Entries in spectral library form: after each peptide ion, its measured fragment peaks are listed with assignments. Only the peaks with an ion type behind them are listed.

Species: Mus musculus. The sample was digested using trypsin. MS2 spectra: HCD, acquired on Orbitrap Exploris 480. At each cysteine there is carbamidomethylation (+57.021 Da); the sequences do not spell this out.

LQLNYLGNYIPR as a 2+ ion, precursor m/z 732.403
[136.076,100] = immonium Y|[175.119,15] = y1|[225.123,9] = b2-NH3
[242.150,27] = b2|[272.172,12] = y2|[719.384,24] = y6
[832.467,19] = y7|[995.531,14] = y8|[1109.572,23] = y9
[1222.658,27] = y10
Conf.: 0.99

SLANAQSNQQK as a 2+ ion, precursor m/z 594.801
[129.102,23] = y1-H2O|[130.086,9] = y1-NH3|[147.113,17] = y1
[158.093,5] = int AN-CO|[173.128,100] = a2|[186.087,16] = int AN
[201.123,52] = b2|[257.125,10] = int QQ|[258.145,9] = y2-NH3
[272.160,10] = b3|[275.172,4] = y2|[330.142,5] = int QSN
[369.177,7] = b4-NH3|[385.220,7] = y3-H2O|[386.205,10] = b4
[403.229,5] = y3|[457.238,5] = b5|[517.272,8] = y4
[586.290,18] = p-NH3++|[587.277,6] = y5-NH3|[604.304,34] = y5
[714.351,6] = y6-H2O|[715.338,12] = y6-NH3|[732.364,20] = y6
[803.397,27] = y7|[900.421,7] = y8-NH3|[917.443,19] = y8
[971.456,12] = y9-NH3|[988.482,26] = y9
Conf.: 0.99